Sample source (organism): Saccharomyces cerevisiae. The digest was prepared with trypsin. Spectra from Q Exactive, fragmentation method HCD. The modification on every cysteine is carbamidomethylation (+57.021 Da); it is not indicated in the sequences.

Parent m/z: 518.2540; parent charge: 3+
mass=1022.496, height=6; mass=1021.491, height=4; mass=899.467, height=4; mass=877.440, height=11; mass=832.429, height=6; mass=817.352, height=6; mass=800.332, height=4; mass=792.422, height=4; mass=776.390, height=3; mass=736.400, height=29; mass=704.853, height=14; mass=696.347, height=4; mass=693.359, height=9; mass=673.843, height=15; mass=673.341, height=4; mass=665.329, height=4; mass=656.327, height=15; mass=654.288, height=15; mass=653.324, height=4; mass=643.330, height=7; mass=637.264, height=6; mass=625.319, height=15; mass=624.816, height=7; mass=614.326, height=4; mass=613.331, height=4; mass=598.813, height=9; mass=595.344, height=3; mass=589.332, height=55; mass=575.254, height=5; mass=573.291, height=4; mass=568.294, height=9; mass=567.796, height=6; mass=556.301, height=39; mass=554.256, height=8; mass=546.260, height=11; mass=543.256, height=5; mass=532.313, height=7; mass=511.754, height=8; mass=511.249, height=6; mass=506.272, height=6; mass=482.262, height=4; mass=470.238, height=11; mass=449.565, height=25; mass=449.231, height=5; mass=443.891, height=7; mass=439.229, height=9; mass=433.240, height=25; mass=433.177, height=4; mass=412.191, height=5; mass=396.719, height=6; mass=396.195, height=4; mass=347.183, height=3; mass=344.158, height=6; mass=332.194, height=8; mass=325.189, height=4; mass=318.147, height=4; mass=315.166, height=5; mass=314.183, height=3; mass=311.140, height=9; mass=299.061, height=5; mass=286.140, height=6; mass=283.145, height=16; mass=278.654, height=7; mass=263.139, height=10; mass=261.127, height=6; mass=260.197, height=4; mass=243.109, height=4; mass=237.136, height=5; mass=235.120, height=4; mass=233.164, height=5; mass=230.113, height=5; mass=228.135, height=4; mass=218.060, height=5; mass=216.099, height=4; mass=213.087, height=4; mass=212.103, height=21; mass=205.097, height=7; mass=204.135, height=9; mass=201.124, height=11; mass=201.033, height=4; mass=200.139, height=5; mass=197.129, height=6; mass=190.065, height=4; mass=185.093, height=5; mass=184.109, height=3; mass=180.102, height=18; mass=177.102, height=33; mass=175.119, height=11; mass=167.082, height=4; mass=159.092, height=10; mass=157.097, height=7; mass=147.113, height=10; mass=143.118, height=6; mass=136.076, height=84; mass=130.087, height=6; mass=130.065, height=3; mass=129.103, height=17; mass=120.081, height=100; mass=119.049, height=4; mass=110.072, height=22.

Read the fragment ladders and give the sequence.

Neutral precursor mass: 1551.740 Da, from m/z 518.2540 at charge 3+.

The y-ion series, read from the C-terminus, with a start of 19.018 (water plus a proton):
y1 147.113: +128.095 = K
y2 204.135: +57.022 = G
y3 332.194: +128.059 = Q
y4 433.240: +101.046 = T
y5 532.313: +99.073 = V
y6 589.332: +57.019 = G
y7 736.400: +147.068 = F
y8 899.467: +163.067 = Y
MH+ - last y ion: 653.28 = residues left unassigned

The b ladder begins at 1.007 (a proton) and is read from the N-terminus:
b2 311.140: +310.133 = a gap, perhaps F + Y
b3 412.191: +101.051 = T
b5 654.288: +242.097 = a gap, perhaps N + Q
b6 817.352: +163.064 = Y

Together the steps give [310.133 Da]T[242.097 Da]YFGVTQGK, with each open stretch written as its mass.

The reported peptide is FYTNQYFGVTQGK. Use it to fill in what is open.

The gap of 310.133 is FY, calculated 310.132.
The gap of 242.097 is NQ, calculated 242.102.
The whole peptide comes to 1551.736 Da, against 1551.740 measured.

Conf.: 99%
Explained peaks: F immonium = 120.081, Y immonium = 136.076, y6 = 589.332, y7 = 736.400, y4 = 433.240, y1-18 = 129.103, a2 = 283.145, b5 = 654.288, y1 = 147.113, y2 = 204.135, b2 = 311.140, y3 = 332.194, y5 = 532.313, b5-17 = 637.264, internal TNQ = 344.158, y1-17 = 130.087, b6 = 817.352, y3-17 = 315.166, b3 = 412.191, b6-17 = 800.332, y8 = 899.467, y3-18 = 314.183